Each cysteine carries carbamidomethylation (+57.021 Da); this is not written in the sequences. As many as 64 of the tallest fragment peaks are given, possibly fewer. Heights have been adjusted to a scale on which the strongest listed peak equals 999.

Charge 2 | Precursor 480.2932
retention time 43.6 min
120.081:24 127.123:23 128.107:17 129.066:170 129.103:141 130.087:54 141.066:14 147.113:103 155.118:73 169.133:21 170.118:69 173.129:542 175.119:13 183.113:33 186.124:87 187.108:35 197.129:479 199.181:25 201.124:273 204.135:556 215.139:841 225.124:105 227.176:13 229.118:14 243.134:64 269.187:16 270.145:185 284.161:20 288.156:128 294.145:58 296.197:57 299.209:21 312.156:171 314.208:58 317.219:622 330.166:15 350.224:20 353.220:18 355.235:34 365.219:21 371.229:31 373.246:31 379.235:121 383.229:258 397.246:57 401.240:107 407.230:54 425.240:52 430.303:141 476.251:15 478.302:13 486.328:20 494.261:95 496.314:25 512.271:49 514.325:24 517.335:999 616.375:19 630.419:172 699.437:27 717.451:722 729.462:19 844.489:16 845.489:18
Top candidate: EISISIIGK, probability 0.99
Calculated monoisotopic mass: 958.5699 Da | Bonds covered: 7 of 8 | Protein match: N(6)-adenine-specific methyltransferase METTL4 (METTL4, Q8N3J2) | Position in protein: 124-132 | Precursor neutral mass: 958.572 Da | Order not shown by the fragments: E1-I2
Matched peaks: y1-H2O = 129.103, y1-NH3 = 130.087, y1 = 147.113, internal IS-CO = 173.129, internal IS-H2O = 183.113, y2-H2O = 186.124, y2-NH3 = 187.108, internal II-CO = 199.181, internal IS = 201.124, y2 = 204.135, a2 = 215.139, b2-H2O = 225.124, internal II = 227.176, b2 = 243.134, internal SIS-H2O = 270.145, internal SIS = 288.156, internal ISI-H2O = 296.197, y3-H2O = 299.209, b3-H2O = 312.156, internal ISI = 314.208, y3 = 317.219, b3 = 330.166, y7-H2O++ = 350.224, internal SIIG = 371.229, internal ISIS = 401.240, b4-H2O = 425.240, y4 = 430.303, b5-H2O = 512.271, y5 = 517.335, y6 = 630.419, y7-H2O = 699.437, y7 = 717.451

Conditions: The sample was prepared from Homo sapiens. Enzyme used for proteolysis: trypsin. Peptide fragmentation: HCD.